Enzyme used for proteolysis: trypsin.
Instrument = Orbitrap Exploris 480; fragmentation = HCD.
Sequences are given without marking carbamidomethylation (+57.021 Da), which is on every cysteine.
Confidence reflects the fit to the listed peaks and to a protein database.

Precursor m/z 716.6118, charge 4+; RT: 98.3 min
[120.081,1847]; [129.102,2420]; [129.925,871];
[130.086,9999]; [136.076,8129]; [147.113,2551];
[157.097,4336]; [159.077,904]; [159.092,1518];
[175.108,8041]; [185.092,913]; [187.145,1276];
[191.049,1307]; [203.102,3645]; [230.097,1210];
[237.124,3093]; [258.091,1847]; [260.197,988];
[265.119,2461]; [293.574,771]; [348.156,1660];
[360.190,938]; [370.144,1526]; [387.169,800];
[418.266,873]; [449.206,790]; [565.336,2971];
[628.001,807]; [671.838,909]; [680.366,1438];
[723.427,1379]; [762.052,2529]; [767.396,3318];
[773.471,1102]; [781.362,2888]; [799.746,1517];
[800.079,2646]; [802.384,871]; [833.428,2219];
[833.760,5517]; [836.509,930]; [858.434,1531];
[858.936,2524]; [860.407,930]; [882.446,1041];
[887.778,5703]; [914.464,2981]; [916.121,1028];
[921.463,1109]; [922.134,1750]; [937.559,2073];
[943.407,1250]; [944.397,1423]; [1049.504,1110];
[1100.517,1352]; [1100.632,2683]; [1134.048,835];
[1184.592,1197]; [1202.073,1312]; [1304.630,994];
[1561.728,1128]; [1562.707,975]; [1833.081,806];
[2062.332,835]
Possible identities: {"TTYTIGPRVQGKPCGFWFSDFGTIK": "99%"}
Modifications: only the fixed ones | Theoretical neutral mass: 2862.4163 Da | Precursor error: +0.6 ppm | Cleavages seen: 15 of 24 | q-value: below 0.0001
Interpreted peaks: y1 147.113, y2 260.197, y4 418.266, y5 565.336, y6 680.366, y7 767.396, y8 914.464, y11 1304.630, y13 1561.728, y13++ 781.362, y20+++ 762.052, y21+++ 799.746, y22+++ 833.428, y23+++ 887.778, y24+++ 921.463, b2 203.102, b16++ 882.446, y1-H2O 129.102, y1-NH3 130.086, y20-NH3++ 1134.048, b2-H2O 185.092, b3-H2O 348.156, b4-H2O 449.206, a2 175.108, int GT 159.077, int PC-CO 230.097, int TY-CO 237.124, int PC 258.091, int TY 265.119, Imm-F 120.081, Imm-Y 136.076, Imm-W 159.092, y21+++ isotope 800.079, y22+++ isotope 833.760